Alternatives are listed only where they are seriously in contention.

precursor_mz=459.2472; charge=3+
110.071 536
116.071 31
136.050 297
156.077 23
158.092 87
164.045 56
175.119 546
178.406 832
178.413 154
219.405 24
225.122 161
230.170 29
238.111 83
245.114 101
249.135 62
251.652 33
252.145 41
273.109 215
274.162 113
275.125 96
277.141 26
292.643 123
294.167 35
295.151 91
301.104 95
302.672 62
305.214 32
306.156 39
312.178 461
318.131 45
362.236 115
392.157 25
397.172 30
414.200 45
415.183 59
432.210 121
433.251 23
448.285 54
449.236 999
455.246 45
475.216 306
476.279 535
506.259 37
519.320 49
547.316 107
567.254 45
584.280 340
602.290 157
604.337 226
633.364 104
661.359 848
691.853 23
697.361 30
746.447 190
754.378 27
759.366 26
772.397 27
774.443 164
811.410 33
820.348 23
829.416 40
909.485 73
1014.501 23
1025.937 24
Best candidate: [TMTpro]-GNAGGLH[Oxidation]HHR
How sure: 0.90
Modifications: a TMTpro tag on the N-terminus and oxidation on H7
Molecular formula: C51[13C]7H91N21[15N]2O16
Explained intensity: 66%
Backbone bonds with an ion: 9 of 9
Protein: Large ribosomal subunit protein uL15 (RPL27A, P46776)
Residues: 33-42
Species: Homo sapiens
Residues the ladder does not order: none
Ions assigned:
110.071 536 imm(H)
116.071 31 n/a
136.050 297 n/a
156.077 23 n/a
158.092 87 y1-NH3
164.045 56 n/a
175.119 546 y1
178.406 832 n/a
178.413 154 n/a
219.405 24 n/a
225.122 161 y3^2
230.170 29 n/a
238.111 83 n/a
245.114 101 n/a
249.135 62 n/a
251.652 33 n/a
252.145 41 n/a
273.109 215 n/a
274.162 113 n/a
275.125 96 internal HH
277.141 26 n/a
292.643 123 n/a
294.167 35 y2-H2O
295.151 91 y2-NH3
301.104 95 n/a
302.672 62 n/a
305.214 32 intact tag
306.156 39 n/a
312.178 461 y2
318.131 45 n/a
362.236 115 b1
392.157 25 n/a
397.172 30 n/a
414.200 45 n/a
415.183 59 n/a
432.210 121 y3-NH3
433.251 23 n/a
448.285 54 a2
449.236 999 y3
455.246 45 b7-H2O^2
475.216 306 n/a
476.279 535 b2
506.259 37 n/a
519.320 49 a3
547.316 107 b3
567.254 45 n/a
584.280 340 y4-H2O
602.290 157 y4
604.337 226 b4
633.364 104 a5
661.359 848 b5
691.853 23 n/a
697.361 30 n/a
746.447 190 a6
754.378 27 n/a
759.366 26 n/a
772.397 27 y6
774.443 164 b6
811.410 33 n/a
820.348 23 n/a
829.416 40 y7
909.485 73 b7-H2O
1014.501 23 y9
1025.937 24 n/a

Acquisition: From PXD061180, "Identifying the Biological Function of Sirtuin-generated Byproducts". Sample from Homo sapiens. Sample details: strain: HCT116; material: cell lysate; extract: soluble fraction after 48-58 °C heat gradient; multiplexed treatments: water control, O-acetyl-ADP-ribose, ADP-ribose, nicotinamide, NAD, AMP (1 mM each). Digestion of the proteins employed trypsin. Precursors were fragmented using HCD; instrument: Orbitrap Fusion Lumos.